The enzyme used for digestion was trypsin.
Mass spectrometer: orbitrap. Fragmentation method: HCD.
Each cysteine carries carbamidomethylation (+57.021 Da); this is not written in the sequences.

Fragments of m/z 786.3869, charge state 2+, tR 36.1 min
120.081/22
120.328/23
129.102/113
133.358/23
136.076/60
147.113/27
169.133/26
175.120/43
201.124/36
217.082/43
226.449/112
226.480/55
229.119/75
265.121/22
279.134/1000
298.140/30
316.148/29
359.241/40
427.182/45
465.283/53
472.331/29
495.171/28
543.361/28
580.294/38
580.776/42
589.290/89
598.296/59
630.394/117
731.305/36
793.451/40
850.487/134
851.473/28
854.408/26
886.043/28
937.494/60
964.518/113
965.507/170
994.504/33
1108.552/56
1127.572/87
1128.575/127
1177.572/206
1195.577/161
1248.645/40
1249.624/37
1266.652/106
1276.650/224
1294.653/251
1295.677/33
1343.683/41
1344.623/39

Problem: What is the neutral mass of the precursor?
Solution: The expression (m/z − 1.00728) × 2 evaluates to 1570.759 Da.

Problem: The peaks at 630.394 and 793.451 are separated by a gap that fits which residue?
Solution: A difference of 163.057 is observed; it matches tyrosine (Y), residue mass 163.063.

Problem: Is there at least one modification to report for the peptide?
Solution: The answer is no.

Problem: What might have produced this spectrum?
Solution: IDSEYNGYSAIAIR
Estimated probability: 0.99
Alternatives: none in contention

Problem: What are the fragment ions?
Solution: y8+ = 850.487; y6+ = 630.394; y9+ = 964.518; y10+ = 1127.572; b2+ = 229.119; Imm-Y = 136.076; b4-H2O+ = 427.182; y1+ = 175.120; y12+ = 1343.683; y3+ = 359.241; y7+ = 793.451; a2+ = 201.124; b3-H2O+ = 298.140; b3+ = 316.148; y4+ = 472.331; DSEY internal = 495.171; y5+ = 543.361

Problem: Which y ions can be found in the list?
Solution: y1, y3, y4, y5, y6, y7, y8, y9, y10 and y12.

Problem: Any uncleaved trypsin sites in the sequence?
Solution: No missed sites.